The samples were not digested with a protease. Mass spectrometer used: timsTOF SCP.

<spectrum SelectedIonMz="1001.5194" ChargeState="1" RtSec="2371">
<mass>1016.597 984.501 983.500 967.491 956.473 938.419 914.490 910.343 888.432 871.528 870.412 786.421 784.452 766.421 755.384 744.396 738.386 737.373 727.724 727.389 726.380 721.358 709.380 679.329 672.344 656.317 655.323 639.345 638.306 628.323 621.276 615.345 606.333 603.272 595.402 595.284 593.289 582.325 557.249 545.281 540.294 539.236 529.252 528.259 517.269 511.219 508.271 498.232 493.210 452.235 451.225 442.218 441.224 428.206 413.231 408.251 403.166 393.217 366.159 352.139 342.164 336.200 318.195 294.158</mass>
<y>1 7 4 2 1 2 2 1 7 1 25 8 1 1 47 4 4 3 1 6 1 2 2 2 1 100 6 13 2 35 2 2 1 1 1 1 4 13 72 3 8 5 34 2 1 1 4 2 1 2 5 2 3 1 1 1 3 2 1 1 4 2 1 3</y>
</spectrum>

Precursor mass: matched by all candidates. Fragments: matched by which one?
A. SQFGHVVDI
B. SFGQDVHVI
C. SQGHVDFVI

A
Totals of matched b and y ions: 7 for A, 3 for B and 3 for C.

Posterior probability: 99%
Interpreted peaks:
656.317: b6+
557.249: b5+
755.384: b7+
628.323: a6+
529.252: a5+
870.412: b8+
639.345: y6+
582.325: y5+
786.421: y7+
727.389: a7+
539.236: b5-H2O+
451.225: HVVD internal
983.500: p-H2O+
403.166: b4-NH3+
441.224: FGHV internal
294.158: GHV internal
737.373: b7-H2O+
638.306: b6-H2O+
452.235: HVVD internal isotope
336.200: HVV internal